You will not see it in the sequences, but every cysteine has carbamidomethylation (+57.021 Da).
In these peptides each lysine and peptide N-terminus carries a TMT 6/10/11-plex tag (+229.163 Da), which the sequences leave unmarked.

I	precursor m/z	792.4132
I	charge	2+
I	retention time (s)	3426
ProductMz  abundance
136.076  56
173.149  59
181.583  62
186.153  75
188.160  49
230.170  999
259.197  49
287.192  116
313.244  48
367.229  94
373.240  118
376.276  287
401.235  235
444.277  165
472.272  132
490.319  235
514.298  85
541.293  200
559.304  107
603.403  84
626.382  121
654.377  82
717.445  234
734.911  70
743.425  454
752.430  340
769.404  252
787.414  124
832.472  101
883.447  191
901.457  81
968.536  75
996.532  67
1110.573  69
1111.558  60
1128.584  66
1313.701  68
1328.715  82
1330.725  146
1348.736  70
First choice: GNAS[+79.9663]IDNINK
Confidence: confident
Other candidates: none close
Molecular formula: C58[13C]8H113N16[15N]2O24P | Theoretical neutral mass: 1582.8122 Da | Intensity explained: 68% | Bonds covered: 8 of 9 | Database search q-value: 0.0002 | Taxon: Plasmodium falciparum | Measured neutral mass: 1582.812 Da | Order not shown by the fragments: S4-I5
What each peak is: 376.276 y1 +K | 490.319 y2 +N | 603.403 y3 +I | 717.445 y4 +N | 832.472 y5 +D | 287.192 b1 +G | 401.235 b2 +N | 472.272 b3 +A | 541.293 b4-H3PO4 | 654.377 b5-H3PO4 | 769.404 b6-H3PO4 | 883.447 b7-H3PO4 | 996.532 b8-H3PO4 | 1110.573 b9-H3PO4 | 259.197 a1 | 373.240 a2 | 444.277 a3 | 743.425 precursor-H3PO4++ | 230.170 whole tag

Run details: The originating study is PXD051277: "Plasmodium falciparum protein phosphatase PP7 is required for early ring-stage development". Organism(s): Plasmodium falciparum 3D7. The digesting enzyme was trypsin. The instrument was Orbitrap Eclipse, and the fragmentation method was HCD.